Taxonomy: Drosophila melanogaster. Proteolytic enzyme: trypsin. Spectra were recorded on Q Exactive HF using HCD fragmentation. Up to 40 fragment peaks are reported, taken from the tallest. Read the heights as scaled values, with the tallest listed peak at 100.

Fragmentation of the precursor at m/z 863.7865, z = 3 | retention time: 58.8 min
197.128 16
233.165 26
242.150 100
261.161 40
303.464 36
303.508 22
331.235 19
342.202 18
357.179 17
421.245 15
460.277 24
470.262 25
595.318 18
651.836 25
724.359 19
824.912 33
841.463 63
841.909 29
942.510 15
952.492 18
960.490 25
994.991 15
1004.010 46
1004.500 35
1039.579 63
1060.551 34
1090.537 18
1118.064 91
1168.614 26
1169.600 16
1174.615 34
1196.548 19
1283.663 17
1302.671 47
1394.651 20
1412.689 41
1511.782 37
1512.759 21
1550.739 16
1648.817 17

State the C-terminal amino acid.
K = lysine.

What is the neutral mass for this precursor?
Result 2588.338 Da; calc: (m/z − 1.00728) × 3.

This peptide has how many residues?
A total of 25 residues.

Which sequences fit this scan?
* GALIDLSGTLHVEDEPTPNAVEALK: 99%

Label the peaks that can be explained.
b3 (242.15), y21²⁺ (1118.06), y10 (1039.58), y19²⁺ (1004.01), y13 (1412.69), y14 (1511.78), y20²⁺ (1060.55), y22²⁺ (1174.62), y15²⁺ (824.91), y11 (1168.61), b5 (470.26), y18²⁺ (960.49), y4 (460.28), y3 (331.24), int LID (342.20), y12 (1283.66), y15 (1648.82), y8²⁺ (421.25), y19-H2O²⁺ (994.99)

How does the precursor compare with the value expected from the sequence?
Using the theoretical m/z of 863.7851, one obtains an error of +1.7 ppm.

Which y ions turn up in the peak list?
y3, y4, y8, y10, y11, y12, y13, y14, y15, y18, y19, y20, y21 and y22.

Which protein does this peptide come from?
Haloacid dehalogenase-like hydrolase domain-containing protein 2 (15010468, Q9VLM9), residues 5 to 29.

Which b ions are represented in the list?
b3 and b5.